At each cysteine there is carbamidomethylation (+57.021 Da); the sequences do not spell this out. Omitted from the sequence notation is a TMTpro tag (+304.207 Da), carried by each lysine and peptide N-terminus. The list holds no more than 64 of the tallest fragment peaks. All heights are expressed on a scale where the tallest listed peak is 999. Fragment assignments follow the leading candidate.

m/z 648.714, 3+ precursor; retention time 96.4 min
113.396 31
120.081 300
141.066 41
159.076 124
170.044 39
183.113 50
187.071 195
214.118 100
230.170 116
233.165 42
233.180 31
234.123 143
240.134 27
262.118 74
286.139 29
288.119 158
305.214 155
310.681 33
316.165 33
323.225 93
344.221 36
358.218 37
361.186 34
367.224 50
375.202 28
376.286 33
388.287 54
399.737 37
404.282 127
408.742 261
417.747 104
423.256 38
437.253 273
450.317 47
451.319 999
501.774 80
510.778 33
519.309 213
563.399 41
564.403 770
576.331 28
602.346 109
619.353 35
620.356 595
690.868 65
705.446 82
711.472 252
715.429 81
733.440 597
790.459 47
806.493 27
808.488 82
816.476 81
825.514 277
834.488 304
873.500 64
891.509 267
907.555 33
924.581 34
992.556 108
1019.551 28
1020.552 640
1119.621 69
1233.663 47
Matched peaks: 451.319 y(1), 564.403 y(2), 711.472 y(3), 825.514 y(4), 924.581 y(5), 404.282 b(1), 519.309 b(2), 620.356 b(3), 733.440 b(4), 834.488 b(5), 891.509 b(6), 1020.552 b(7), 1119.621 b(8), 1233.663 b(9), 808.488 y(4)-NH3, 907.555 y(5)-NH3, 602.346 b(3)-H2O, 715.429 b(4)-H2O, 816.476 b(5)-H2O, 873.500 b(6)-H2O, 376.286 a(1), 705.446 a(4), 806.493 a(5), 992.556 a(7), 141.066 int. TG-H2O, 159.076 int. TG, 187.071 int. GE, 214.118 int. VN, 234.123 int. NF-CO, 262.118 int. NF, 286.139 int. GEV, 288.119 int. TGE, 361.186 int. VNF, 375.202 int. NFL, 120.081 immonium F, 305.214 intact tag
Proposed peptides:
1. VDTLTGEVNFLK	99%
Molecular formula: C76[13C]14H148N16[15N]4O26; Intensity explained: 80%; Protein match: Keratin, type II cytoskeletal 1b (KRT77, Q7Z794); Taxon: Homo sapiens; Observed mass: 1943.120 Da; Residues whose order the peaks leave open: none

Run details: Biological source: Homo sapiens. Digest: trypsin. MS instrument: Orbitrap Exploris 480 | fragmentation: HCD.